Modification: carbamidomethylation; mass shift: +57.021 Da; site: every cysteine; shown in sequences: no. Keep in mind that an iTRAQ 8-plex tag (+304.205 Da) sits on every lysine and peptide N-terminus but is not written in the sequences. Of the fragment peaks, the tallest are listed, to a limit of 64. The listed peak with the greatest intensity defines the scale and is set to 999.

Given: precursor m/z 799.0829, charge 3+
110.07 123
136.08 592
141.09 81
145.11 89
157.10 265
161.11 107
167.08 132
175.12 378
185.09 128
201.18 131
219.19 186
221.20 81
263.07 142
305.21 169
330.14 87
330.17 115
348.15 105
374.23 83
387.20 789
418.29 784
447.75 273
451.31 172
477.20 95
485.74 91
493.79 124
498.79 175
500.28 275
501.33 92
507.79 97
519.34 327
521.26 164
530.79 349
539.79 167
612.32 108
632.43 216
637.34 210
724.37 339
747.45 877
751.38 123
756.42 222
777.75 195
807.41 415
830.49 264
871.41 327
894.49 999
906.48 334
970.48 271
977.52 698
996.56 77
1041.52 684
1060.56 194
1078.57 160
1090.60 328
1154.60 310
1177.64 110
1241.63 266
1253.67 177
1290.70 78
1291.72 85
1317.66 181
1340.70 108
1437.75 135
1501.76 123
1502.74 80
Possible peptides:
1. ITLDM(+15.99)PSYIAVM(+15.99)SHLPDR | 0.99
Chemical formula: C98[13C]7H171N26[15N]O32S2; Mass error: +1.6 ppm; Bond coverage: 15 of 17; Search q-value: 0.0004; Protein's organism: Phaeodactylum tricornutum; Observed mass: 2394.227 Da; Residues whose order the peaks leave open: P6-S7, P16-D17
Ions assigned: 175.12 (y1), 387.20 (y3), 500.28 (y4), 637.34 (y5), 724.37 (y6), 871.41 (y7), 970.48 (y8), 485.74 (y8^2), 1041.52 (y9), 521.26 (y9^2), 1154.60 (y10), 1317.66 (y11), 1501.76 (y13), 751.38 (y13^2), 418.29 (b1), 519.34 (b2), 632.43 (b3), 747.45 (b4), 894.49 (b5), 1078.57 (b7), 1241.63 (b8), 807.41 (y7-64), 906.48 (y8-64), 977.52 (y9-64), 1090.60 (y10-64), 1253.67 (y11-64), 1340.70 (y12-64), 1437.75 (y13-64), 501.33 (b2-18), 830.49 (b5-64), 1060.56 (b7-18), 1177.64 (b8-64), 777.75 (prec-64^3), 157.10 (internal PS-28), 167.08 (internal PS-18), 185.09 (internal PS), 263.07 (internal DM(+15.99)), 330.14 (internal PSY-18), 330.17 (internal TLD), 348.15 (internal PSY), 477.20 (internal TLDM(+15.99)), 110.07 (Imm-H), 136.08 (Imm-Y)

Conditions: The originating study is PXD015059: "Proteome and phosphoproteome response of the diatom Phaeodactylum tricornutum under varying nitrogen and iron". Sample source (organism): Phaeodactylum tricornutum. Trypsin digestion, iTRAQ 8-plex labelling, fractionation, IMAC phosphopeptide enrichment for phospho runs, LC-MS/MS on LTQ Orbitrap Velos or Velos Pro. Recorded for this sample: material: cells. Cleavage enzyme: trypsin. Data were collected on LTQ Orbitrap Velos.